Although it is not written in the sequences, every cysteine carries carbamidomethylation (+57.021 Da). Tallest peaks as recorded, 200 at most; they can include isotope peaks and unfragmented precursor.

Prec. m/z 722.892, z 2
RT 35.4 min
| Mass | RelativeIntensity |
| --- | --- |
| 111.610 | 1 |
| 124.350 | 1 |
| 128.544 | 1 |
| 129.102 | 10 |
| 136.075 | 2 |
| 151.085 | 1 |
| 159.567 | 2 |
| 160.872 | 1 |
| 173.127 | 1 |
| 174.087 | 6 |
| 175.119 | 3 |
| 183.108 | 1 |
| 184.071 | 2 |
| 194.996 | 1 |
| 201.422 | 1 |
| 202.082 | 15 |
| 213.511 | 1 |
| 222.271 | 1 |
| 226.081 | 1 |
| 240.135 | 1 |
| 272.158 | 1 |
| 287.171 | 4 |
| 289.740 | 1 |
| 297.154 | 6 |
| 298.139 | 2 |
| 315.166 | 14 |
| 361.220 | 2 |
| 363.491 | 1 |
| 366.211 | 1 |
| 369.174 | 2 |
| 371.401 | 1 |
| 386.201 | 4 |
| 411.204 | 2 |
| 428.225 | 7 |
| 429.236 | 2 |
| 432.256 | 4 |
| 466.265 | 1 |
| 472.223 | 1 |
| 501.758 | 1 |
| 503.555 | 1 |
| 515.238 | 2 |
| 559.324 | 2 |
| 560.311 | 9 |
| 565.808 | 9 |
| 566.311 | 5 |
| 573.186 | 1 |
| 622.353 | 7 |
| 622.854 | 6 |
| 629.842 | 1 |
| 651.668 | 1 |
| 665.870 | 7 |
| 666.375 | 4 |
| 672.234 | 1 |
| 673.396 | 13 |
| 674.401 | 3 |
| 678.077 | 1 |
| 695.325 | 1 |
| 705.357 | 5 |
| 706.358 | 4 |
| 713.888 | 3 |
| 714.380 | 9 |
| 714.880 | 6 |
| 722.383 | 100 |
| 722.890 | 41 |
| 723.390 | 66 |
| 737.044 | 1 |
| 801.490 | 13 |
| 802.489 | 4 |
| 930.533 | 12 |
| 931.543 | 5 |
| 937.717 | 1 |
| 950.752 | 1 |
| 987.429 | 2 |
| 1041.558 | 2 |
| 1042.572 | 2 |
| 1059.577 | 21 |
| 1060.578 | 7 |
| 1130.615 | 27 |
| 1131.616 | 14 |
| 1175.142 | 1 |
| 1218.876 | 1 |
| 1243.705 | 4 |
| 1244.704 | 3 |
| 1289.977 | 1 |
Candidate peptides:
* NSLAEEKLQASVR (confidence 99%)
Monoisotopic mass: 1443.7682 Da; Share of listed intensity explained: 67%; Bonds covered: 11 of 12; Measured neutral mass: 1443.769 Da; Residues whose order the peaks leave open: S11-V12
Ions assigned: 174.087 a2+ | 175.119 y1+ | 184.071 b2-H2O+ | 202.082 b2+ | 272.158 int(SLA) | 287.171 a3+ | 297.154 b3-H2O+ | 298.139 b3-NH3+ | 315.166 b3+ | 361.220 y3+ | 369.174 b4-NH3+ | 386.201 b4+ | 432.256 y4+ | 515.238 b5+ | 560.311 y5+ | 565.808 y10++ | 566.311 y10++ isotope | 622.353 y11++ | 622.854 y11++ isotope | 665.870 y12++ | 666.375 y12++ isotope | 673.396 y6+ | 674.401 y6+ isotope | 713.888 prec-H2O++ | 714.380 prec-NH3++ | 714.880 prec-NH3++ isotope | 722.890 prec++ | 723.390 prec++ isotope | 801.490 y7+ | 802.489 y7+ isotope | 930.533 y8+ | 931.543 y8+ isotope | 1041.558 y9-H2O+ | 1059.577 y9+ | 1060.578 y9+ isotope | 1130.615 y10+ | 1131.616 y10+ isotope | 1243.705 y11+ | 1244.704 y11+ isotope

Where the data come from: Species sampled: Homo sapiens. How were the ions fragmented? By HCD.